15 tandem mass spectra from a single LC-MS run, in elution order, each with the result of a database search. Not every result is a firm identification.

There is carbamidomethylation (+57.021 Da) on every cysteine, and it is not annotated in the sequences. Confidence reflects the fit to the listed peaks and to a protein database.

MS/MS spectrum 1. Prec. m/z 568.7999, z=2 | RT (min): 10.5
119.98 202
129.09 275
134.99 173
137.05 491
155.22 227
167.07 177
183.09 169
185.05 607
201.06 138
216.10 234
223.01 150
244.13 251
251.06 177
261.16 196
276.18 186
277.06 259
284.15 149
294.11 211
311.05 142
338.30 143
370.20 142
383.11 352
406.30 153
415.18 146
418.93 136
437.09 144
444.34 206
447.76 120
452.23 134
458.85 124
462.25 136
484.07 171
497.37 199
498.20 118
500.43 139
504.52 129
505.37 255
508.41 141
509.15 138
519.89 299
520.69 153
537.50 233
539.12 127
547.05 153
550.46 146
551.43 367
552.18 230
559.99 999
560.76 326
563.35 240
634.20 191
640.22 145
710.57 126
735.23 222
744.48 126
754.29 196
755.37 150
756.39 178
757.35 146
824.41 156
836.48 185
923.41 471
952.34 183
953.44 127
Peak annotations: no ion series assigned
ID: unassigned

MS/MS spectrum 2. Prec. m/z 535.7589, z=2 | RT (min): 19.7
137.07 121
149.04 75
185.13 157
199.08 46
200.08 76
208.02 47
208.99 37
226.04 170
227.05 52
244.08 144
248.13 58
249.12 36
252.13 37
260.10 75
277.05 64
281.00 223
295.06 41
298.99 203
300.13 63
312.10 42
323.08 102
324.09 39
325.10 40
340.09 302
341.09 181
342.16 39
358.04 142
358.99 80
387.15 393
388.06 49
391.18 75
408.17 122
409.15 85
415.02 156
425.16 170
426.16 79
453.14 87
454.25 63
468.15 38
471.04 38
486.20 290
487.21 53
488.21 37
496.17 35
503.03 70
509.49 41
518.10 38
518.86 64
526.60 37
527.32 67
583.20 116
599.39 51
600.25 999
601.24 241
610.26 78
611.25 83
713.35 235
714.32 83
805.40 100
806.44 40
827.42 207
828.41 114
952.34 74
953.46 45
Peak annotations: 600.25 is y5 | 387.15 is y3 | 340.09 is b3-H2O | 486.20 is y4 | 601.24 is y5 isotope | 713.35 is y6 | 827.42 is y7 | 226.04 is b2-H2O | 185.13 is y1 | 244.08 is b2 | 358.04 is b3 | 583.20 is y5-NH3 | 828.41 is y7 isotope | 453.14 is b4-H2O | 714.32 is y6 isotope | 300.13 is y2 | 487.21 is y4 isotope | 388.06 is y3 isotope | 468.15 is y4-H2O
ID: ENNINVSDR[+10.0083] [confident, 99%]

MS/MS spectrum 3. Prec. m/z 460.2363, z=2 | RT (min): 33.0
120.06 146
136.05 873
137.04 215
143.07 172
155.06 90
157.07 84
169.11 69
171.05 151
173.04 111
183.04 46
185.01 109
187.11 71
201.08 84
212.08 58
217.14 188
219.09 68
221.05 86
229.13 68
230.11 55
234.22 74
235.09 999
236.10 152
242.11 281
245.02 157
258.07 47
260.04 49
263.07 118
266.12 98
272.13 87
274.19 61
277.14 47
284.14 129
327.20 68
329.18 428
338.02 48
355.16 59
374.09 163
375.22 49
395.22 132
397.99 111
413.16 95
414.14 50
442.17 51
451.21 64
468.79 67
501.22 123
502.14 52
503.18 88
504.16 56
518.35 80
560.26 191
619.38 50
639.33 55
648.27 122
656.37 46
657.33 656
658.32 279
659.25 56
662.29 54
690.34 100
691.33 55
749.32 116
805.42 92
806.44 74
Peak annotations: 235.09 is a2 | 657.33 is y5 | 329.18 is y5^2 | 658.32 is y5 isotope | 560.26 is y4 | 245.02 is b2-H2O | 120.06 is F immonium | 395.22 is y3-H2O | 284.14 is y2 | 263.07 is b2 | 266.12 is y2-H2O | 413.16 is y3 | 155.06 is y1 | 451.21 is p-H2O^2 | 639.33 is y5-H2O
ID: YVPFEEK[+8.0142] [confident, 99%]

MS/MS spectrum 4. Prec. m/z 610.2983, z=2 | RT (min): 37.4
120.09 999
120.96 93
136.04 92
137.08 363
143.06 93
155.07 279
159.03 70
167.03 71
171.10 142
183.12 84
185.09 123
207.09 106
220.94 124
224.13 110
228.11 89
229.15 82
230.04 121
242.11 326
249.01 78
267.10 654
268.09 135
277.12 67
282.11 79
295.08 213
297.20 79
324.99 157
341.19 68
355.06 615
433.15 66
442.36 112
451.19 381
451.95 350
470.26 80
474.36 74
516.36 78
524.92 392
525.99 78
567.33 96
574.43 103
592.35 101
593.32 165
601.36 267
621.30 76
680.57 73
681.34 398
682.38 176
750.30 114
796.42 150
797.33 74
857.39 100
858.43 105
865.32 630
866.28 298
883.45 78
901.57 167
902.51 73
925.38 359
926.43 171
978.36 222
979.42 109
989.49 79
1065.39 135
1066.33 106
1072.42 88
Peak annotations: 120.09 is F immonium | 865.32 is b6 | 355.06 is y3 | 137.08 is y1-H2O | 242.11 is y2 | 866.28 is b6 isotope | 155.07 is y1 | 601.36 is p-H2O^2 | 978.36 is b7 | 1065.39 is b8 | 750.30 is b5 | 224.13 is y2-H2O | 979.42 is b7 isotope | 1066.33 is b8 isotope | 470.26 is y4 | 621.30 is b4 | 474.36 is b3 | 433.15 is b6^2
ID: R[+10.0083]CFFEDLSK[+8.0142] [confident, 99%]

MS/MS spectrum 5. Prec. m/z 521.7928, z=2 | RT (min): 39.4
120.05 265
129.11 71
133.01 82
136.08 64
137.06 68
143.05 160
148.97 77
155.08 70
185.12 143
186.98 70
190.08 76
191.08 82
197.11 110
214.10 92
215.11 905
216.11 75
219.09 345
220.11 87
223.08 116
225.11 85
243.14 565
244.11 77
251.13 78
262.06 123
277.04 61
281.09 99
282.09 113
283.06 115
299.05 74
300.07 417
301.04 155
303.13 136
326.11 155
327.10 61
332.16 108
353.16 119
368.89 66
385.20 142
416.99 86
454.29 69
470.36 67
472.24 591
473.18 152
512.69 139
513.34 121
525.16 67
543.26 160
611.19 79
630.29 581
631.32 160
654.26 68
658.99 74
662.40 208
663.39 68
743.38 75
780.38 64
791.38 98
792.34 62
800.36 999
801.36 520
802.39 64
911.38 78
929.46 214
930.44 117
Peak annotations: 800.36 is y8 | 215.11 is a2 | 472.24 is y4 | 630.29 is y6 | 243.14 is b2 | 801.36 is y8 isotope | 300.07 is b3 | 929.46 is y9 | 543.26 is y5 | 631.32 is y6 isotope | 473.18 is y4 isotope | 385.20 is a4 | 512.69 is p-H2O^2 | 262.06 is y2 | 930.44 is y9 isotope | 282.09 is b3-H2O | 225.11 is b2-H2O | 911.38 is y9-H2O | 743.38 is y7 | 129.11 is y1-H2O | 454.29 is y4-H2O | 525.16 is y5-H2O
ID: LEGISAPLDK [confident, 99%]

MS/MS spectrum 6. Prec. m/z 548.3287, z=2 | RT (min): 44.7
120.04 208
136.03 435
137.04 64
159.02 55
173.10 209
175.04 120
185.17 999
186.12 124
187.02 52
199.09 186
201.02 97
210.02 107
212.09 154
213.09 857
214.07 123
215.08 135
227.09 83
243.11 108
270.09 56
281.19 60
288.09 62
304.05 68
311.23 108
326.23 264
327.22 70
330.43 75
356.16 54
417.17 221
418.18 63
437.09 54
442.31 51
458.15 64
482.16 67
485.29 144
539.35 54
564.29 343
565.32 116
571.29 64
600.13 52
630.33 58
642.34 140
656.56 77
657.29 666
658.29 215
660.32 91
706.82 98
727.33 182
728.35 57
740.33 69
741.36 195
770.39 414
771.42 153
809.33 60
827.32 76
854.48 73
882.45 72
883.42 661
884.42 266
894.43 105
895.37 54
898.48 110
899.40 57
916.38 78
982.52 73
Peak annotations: 185.17 is a2 | 213.09 is b2 | 657.29 is y7 | 883.42 is y9 | 770.39 is y8 | 326.23 is b3 | 658.29 is y7 isotope | 212.09 is y2 | 771.42 is y8 isotope | 485.29 is y5 | 243.11 is y5^2 | 311.23 is y3 | 982.52 is y10 | 539.35 is p-H2O^2 | 442.31 is y9^2
ID: LVLLGDSSVGK[+8.0142] [confident, 99%]

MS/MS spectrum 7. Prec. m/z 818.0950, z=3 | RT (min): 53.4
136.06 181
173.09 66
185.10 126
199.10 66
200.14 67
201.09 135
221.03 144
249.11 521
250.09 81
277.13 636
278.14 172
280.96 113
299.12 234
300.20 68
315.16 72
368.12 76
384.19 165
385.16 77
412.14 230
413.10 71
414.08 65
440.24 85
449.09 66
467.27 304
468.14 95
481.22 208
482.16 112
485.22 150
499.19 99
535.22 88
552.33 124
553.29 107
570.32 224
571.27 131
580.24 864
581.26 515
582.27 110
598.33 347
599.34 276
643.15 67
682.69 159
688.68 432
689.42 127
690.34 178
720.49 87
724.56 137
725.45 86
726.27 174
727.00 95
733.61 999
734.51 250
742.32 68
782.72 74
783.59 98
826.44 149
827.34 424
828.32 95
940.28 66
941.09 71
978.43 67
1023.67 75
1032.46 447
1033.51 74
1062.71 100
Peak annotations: 733.61 is y13^2 | 277.13 is b2 | 249.11 is a2 | 1032.46 is y19^2 | 688.68 is y19^3 | 827.34 is y7 | 136.06 is Y immonium | 690.34 is y6 | 726.27 is y20^3 | 485.22 is y4-NH3 | 826.44 is y15^2 | 724.56 is y13-H2O^2 | 185.10 is y1 | 828.32 is y7 isotope | 782.72 is y14^2 | 940.28 is y17^2
ID: YLLPSNISVPTINNVHTSESTR[+10.0083] [probable, 90%]

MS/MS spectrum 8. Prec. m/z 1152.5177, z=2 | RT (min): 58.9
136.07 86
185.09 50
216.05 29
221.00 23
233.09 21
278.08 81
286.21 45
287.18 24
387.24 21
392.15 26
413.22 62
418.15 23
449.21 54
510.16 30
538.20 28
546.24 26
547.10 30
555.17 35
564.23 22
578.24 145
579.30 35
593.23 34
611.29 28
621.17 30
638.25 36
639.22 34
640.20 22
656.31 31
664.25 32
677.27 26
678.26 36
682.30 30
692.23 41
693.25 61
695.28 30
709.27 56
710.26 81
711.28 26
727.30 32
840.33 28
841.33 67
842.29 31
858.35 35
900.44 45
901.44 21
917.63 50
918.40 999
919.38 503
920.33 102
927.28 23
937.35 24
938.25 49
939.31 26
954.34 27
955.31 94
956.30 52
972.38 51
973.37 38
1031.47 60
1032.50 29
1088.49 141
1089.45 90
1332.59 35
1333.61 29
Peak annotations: 918.40 is y7 | 919.38 is y7 isotope | 578.24 is y4 | 1088.49 is y9 | 955.31 is b9-NH3 | 1089.45 is y9 isotope | 710.26 is b7-NH3 | 278.08 is b3 | 841.33 is b8-NH3 | 413.22 is a4 | 693.25 is y5 | 1031.47 is y8 | 709.27 is b7-H2O | 449.21 is y3 | 956.30 is b9-NH3 isotope | 972.38 is b9 | 185.09 is y1 | 900.44 is y7-H2O | 286.21 is y2 | 973.37 is b9 isotope | 638.25 is b6-H2O | 555.17 is b5 | 858.35 is b8 | 1332.59 is y11 | 579.30 is y4 isotope | 727.30 is b7 | 656.31 is b6 | 842.29 is b8-NH3 isotope | 1333.61 is y11 isotope | 1032.50 is y8 isotope | 538.20 is b5-NH3 | 840.33 is b8-H2O | 954.34 is b9-H2O | 711.28 is b7-NH3 isotope | 221.00 is b2
ID: YGGYNTAMNPFGIPQDEYTR[+10.0083] [confident, 99%]

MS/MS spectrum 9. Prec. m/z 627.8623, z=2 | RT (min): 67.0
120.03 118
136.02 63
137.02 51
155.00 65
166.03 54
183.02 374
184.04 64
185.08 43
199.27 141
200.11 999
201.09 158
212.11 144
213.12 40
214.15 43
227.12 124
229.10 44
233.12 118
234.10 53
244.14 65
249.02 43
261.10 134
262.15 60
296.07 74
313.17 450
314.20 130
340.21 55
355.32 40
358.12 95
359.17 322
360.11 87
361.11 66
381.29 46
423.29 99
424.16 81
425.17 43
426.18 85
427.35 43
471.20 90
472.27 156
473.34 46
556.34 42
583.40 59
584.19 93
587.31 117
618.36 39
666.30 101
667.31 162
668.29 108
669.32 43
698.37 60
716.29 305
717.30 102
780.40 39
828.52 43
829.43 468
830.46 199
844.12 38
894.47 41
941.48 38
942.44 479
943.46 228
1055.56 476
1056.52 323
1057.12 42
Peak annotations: 200.11 is b2 | 942.44 is y8 | 1055.56 is y9 | 829.43 is y7 | 313.17 is b3 | 183.02 is b2-NH3 | 1056.52 is y9 isotope | 359.17 is y3 | 716.29 is y6 | 943.46 is y8 isotope | 830.46 is y7 isotope | 472.27 is y4 | 212.11 is y2 | 120.03 is F immonium | 587.31 is y5 | 717.30 is y6 isotope | 360.11 is y3 isotope | 426.18 is b4 | 296.07 is b3-NH3 | 155.00 is y1 | 698.37 is y6-H2O | 473.34 is y4 isotope
ID: AQLLIEDIFGK[+8.0142] [confident, 99%]

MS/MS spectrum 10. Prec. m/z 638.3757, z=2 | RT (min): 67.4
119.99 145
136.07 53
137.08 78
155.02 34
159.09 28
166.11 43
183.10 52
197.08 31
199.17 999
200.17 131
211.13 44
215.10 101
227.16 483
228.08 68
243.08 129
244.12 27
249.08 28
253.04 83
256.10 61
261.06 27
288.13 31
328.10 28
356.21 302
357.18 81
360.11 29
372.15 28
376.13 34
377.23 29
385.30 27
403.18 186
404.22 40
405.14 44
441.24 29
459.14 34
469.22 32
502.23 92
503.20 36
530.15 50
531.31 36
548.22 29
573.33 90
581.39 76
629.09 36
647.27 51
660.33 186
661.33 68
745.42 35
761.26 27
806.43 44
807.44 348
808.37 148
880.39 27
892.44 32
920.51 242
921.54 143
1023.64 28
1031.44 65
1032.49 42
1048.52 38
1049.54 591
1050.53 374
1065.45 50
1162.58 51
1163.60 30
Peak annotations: 199.17 is a2 | 1049.54 is y9 | 227.16 is b2 | 1050.53 is y9 isotope | 807.44 is y7 | 356.21 is b3 | 920.51 is y8 | 403.18 is y3 | 660.33 is y6 | 808.37 is y7 isotope | 119.99 is F immonium | 921.54 is y8 isotope | 502.23 is y4 | 573.33 is y5 | 357.18 is b3 isotope | 137.08 is y1-H2O | 661.33 is y6 isotope | 1031.44 is y9-H2O | 256.10 is y2 | 1162.58 is y10 | 503.20 is y4 isotope | 155.02 is y1 | 469.22 is b4 | 1163.60 is y10 isotope | 441.24 is a4 | 328.10 is a3 | 385.30 is y3-H2O
ID: IIEIFSAVFTK[+8.0142] [confident, 99%]

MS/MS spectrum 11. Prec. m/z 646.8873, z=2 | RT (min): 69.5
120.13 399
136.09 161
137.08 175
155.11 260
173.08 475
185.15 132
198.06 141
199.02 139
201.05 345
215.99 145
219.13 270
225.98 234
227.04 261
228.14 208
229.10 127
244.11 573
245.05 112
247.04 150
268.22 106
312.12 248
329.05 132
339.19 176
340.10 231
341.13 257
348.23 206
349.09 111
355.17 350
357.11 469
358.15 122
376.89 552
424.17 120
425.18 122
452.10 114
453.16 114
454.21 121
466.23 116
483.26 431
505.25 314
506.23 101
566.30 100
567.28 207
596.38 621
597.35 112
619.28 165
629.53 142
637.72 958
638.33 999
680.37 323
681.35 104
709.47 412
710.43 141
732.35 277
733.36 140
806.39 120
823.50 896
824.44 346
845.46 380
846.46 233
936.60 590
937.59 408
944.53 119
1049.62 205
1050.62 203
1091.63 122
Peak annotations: 638.33 is p-H2O^2 | 823.50 is y7 | 596.38 is y5 | 936.60 is y8 | 244.11 is b2 | 357.11 is b3 | 483.26 is y4 | 709.47 is y6 | 937.59 is y8 isotope | 355.17 is y3 | 824.44 is y7 isotope | 680.37 is b6-NH3 | 227.04 is b2-NH3 | 155.11 is y1 | 225.98 is b2-H2O | 340.10 is b3-NH3 | 567.28 is b5-NH3 | 1049.62 is y9 | 339.19 is b3-H2O | 137.08 is y1-H2O | 215.99 is a2 | 710.43 is y6 isotope | 358.15 is b3 isotope | 466.23 is y4-NH3 | 453.16 is b4-NH3 | 597.35 is y5 isotope | 268.22 is y2 | 681.35 is b6-NH3 isotope | 566.30 is b5-H2O
ID: QDILNLIQSLK[+8.0142] [confident, 99%]

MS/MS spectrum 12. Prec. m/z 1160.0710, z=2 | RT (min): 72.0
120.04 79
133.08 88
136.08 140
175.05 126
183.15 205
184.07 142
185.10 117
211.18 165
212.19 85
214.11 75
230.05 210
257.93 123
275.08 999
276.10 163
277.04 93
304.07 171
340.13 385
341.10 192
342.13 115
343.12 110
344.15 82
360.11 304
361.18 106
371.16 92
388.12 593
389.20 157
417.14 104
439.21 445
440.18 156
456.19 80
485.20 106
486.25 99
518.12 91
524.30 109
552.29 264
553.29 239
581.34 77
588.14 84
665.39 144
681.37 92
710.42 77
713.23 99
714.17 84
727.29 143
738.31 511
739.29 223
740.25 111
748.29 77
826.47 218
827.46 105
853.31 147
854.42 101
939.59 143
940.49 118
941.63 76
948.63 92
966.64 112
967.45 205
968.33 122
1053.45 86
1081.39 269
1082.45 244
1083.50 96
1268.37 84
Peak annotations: 275.08 is b2 | 388.12 is b3 | 738.31 is y6 | 360.11 is a3 | 1081.39 is y9 | 739.29 is y6 isotope | 826.47 is b7 | 967.45 is y8 | 304.07 is y2 | 389.20 is b3 isotope | 853.31 is y7 | 727.29 is b6 | 939.59 is b8 | 136.08 is Y immonium | 175.05 is y1 | 257.93 is b2-NH3 | 968.33 is y8 isotope | 966.64 is y16^2 | 485.20 is b4 | 827.46 is b7 isotope | 417.14 is y3 | 854.42 is y7 isotope | 371.16 is b3-NH3 | 681.37 is y5 | 518.12 is y4 | 133.08 is a1 | 710.42 is b6-NH3 | 581.34 is b5-NH3
ID: CNIPLEVIIWNNN[+0.9840]GYTIER [probable, 95%]

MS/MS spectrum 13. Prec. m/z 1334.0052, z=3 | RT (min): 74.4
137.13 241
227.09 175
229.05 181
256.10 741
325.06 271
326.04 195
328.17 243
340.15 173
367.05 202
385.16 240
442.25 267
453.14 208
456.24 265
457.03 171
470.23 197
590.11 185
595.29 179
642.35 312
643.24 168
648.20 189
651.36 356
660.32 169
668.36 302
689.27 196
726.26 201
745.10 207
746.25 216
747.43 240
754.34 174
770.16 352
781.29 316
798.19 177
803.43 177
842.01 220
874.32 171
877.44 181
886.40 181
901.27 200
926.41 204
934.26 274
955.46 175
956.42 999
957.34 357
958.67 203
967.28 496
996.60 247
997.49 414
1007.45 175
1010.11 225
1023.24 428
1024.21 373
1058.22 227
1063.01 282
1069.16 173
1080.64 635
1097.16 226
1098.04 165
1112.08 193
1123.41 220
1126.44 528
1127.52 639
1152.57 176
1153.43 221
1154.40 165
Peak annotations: 956.42 is y8 | 256.10 is y2 | 1126.44 is y10 | 967.28 is b18^2 | 1023.24 is b9 or b19^2 | 957.34 is y8 isotope | 770.16 is y6 | 642.35 is y5 | 456.24 is y4 | 137.13 is y1-H2O or b2-H2O | 385.16 is y3 | 1153.43 is b21^2 | 367.05 is b4 | 886.40 is b8 | 595.29 is b6 | 1152.57 is b10 | 643.24 is y5 isotope
ID: GPDPEVYQHEIPGGQLTNLLFQAQQLGLGEQWAETK[+8.0142] [probable, 90%]

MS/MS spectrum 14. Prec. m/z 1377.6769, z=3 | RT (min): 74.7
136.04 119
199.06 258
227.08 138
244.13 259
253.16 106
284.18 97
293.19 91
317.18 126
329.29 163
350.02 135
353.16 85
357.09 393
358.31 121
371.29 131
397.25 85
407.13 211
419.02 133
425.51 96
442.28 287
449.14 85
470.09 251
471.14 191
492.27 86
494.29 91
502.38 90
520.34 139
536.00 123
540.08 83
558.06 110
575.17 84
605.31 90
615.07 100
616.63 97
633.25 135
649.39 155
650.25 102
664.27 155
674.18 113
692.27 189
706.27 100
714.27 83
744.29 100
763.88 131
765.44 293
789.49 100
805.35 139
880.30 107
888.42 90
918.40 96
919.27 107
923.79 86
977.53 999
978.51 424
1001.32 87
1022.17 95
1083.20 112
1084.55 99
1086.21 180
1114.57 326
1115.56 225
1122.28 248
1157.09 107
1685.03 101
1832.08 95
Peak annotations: 977.53 is y9 | 978.51 is y9 isotope | 1114.57 is y10 | 765.44 is y7 | 442.28 is a5 | 199.06 is a2 | 1115.56 is y10 isotope | 1086.21 is y19^2 | 227.08 is b2 | 633.25 is b6 | 371.29 is b4 | 317.18 is y3 | 136.04 is Y immonium | 558.06 is y10^2 | 880.30 is y8 | 1157.09 is y21^2 | 1685.03 is y31^2 | 744.29 is b7-H2O | 918.40 is b9 | 605.31 is a6 | 923.79 is y25^3 | 353.16 is b4-H2O
ID: IISGVYEGVTTIELDNLAAETCAYMTTVHPDYATLAAR at M+1 [probable, 90%]

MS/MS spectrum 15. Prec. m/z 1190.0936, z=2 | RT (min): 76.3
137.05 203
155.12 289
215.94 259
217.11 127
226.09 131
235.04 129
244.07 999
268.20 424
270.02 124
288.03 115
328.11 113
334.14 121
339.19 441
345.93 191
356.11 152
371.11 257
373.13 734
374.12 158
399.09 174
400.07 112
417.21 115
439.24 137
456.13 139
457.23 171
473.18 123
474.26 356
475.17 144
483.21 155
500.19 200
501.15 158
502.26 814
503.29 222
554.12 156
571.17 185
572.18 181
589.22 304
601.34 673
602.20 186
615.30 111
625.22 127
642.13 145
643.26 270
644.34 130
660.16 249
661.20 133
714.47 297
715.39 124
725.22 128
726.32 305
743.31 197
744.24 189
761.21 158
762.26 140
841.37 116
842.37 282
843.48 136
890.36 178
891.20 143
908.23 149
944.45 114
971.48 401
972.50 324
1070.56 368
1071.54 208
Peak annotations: 244.07 is b2 | 502.26 is y4 | 373.13 is b3 | 601.34 is y5 | 339.19 is y3 | 268.20 is y2 | 971.48 is y8 | 1070.56 is y9 | 474.26 is b4 | 589.22 is b5 | 714.47 is y6 | 155.12 is y1 | 842.37 is y7 | 643.26 is b6-NH3 | 660.16 is b6 | 503.29 is y4 isotope | 1071.54 is y9 isotope | 137.05 is y1-H2O | 743.31 is b7-H2O | 602.20 is y5 isotope | 571.17 is b5-H2O | 890.36 is b8-H2O | 457.23 is b4-NH3 | 374.12 is b3 isotope | 761.21 is b7 | 356.11 is b3-NH3 | 908.23 is b8 | 642.13 is b6-H2O | 475.17 is b4 isotope | 456.13 is b4-H2O | 843.48 is y7 isotope | 661.20 is b6 isotope | 226.09 is b2-H2O | 644.34 is b6-NH3 isotope | 715.39 is y6 isotope
ID: NEETDATFSNSLVEQIVYALK[+8.0142] [confident, 99%]

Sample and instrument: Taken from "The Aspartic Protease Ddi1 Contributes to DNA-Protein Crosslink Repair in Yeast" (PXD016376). Taxonomy: Saccharomyces cerevisiae. Sample details: material: chromatin fraction. For digestion, trypsin was used. Spectra were acquired by HCD fragmentation; the instrument was Orbitrap Fusion. Low-resolution MS/MS; allow 0.5 m/z on fragment masses.